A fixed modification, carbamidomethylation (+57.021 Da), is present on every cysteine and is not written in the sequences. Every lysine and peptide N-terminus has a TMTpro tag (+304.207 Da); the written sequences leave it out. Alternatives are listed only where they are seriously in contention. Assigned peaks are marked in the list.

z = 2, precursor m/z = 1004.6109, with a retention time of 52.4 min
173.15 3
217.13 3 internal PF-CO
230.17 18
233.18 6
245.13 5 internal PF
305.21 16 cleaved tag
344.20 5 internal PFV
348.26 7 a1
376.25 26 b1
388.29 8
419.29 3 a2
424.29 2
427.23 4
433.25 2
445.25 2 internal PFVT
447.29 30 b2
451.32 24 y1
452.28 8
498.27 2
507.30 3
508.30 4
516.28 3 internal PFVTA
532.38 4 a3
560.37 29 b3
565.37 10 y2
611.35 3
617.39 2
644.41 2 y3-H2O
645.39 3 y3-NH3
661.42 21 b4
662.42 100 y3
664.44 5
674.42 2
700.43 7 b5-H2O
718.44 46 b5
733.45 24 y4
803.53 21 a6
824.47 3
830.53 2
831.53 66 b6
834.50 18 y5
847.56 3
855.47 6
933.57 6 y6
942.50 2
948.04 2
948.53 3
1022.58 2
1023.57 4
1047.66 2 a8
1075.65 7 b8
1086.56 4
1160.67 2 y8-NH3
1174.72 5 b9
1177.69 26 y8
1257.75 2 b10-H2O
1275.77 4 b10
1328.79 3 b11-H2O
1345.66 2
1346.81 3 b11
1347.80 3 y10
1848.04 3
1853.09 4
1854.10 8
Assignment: AALTGLPFVTAPNK, probability 0.99
Molecular formula: C81[13C]14H156N18[15N]4O24; Calculated monoisotopic mass: 2007.2014 Da; Error: +2.9 ppm; Share of listed intensity explained: 82%; Bond coverage: 12 of 13; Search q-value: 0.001; Protein: Fumarate hydratase, mitochondrial (FH, P07954); Position in protein: 298-311; Species: Homo sapiens; Termini: one end was not made by the enzyme

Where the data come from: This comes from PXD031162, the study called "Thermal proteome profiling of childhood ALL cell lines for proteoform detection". The sample derives from Homo sapiens. Sample conditions: material: cells; health: childhood B cell precursor acute lymphoblastic leukemia; extract: soluble protein after heat treatment; fraction: 56. Digestion: trypsin. Setup: Q Exactive HF, HCD.